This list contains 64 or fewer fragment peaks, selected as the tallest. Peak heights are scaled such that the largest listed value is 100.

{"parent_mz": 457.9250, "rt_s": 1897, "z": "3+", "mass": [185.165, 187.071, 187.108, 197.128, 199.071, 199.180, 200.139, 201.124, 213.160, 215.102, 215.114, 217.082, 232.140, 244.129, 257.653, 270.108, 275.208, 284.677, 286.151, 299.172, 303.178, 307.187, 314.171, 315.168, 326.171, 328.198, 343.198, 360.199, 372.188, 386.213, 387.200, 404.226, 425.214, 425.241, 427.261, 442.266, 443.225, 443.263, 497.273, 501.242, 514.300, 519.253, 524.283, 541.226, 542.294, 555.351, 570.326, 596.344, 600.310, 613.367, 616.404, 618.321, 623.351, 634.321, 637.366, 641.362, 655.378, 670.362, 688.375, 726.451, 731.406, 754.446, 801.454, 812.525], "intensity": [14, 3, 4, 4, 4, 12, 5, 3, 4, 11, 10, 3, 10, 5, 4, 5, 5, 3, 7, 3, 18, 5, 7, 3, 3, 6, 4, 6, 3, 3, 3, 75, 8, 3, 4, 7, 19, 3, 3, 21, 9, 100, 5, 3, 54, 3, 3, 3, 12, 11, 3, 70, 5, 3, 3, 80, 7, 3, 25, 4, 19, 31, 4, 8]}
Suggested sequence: AGAKDVVIVDTAGR (99%)
Mods: none | Chemical formula: C58H102N18O20 | Error: +1.0 ppm | Backbone bonds with an ion: 9 of 13 | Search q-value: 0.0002 | Species: Chlorobaculum tepidum | Observed mass: 1370.753 Da
What each peak is:
y(2): 232.140
y(3): 303.178
y(4): 404.226
y(5): 519.253
y(6): 618.321
y(7): 731.406
b(4): 328.198
b(5): 443.225
b(6): 542.294
b(7): 641.362
b(8): 754.446
b(9)^2+: 427.261
y(2)-NH3: 215.114
y(3)-NH3: 286.151
y(4)-H2O: 386.213
y(4)-NH3: 387.200
y(5)-H2O: 501.242
y(6)-H2O: 600.310
b(5)-H2O: 425.214
b(6)-H2O: 524.283
b(7)-H2O: 623.351
a(6): 514.300
a(7): 613.367
a(8): 726.451
internal-VI-CO: 185.165
internal-DV-CO: 187.108
internal-DT-H2O: 199.071
internal-AK: 200.139
internal-VI: 213.160
internal-DV: 215.102
internal-DT: 217.082
internal-KD: 244.129
internal-DVV: 314.171
internal-AKD: 315.168
internal-KDV: 343.198
internal-GAKD: 372.188
internal-KDVV: 442.266

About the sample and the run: The sample was prepared from Chlorobaculum tepidum TLS. Sample conditions: material: extracellular sulfur globules; time: 20 hours post incubation. Proteolysis: trypsin. Peptides were fragmented with HCD.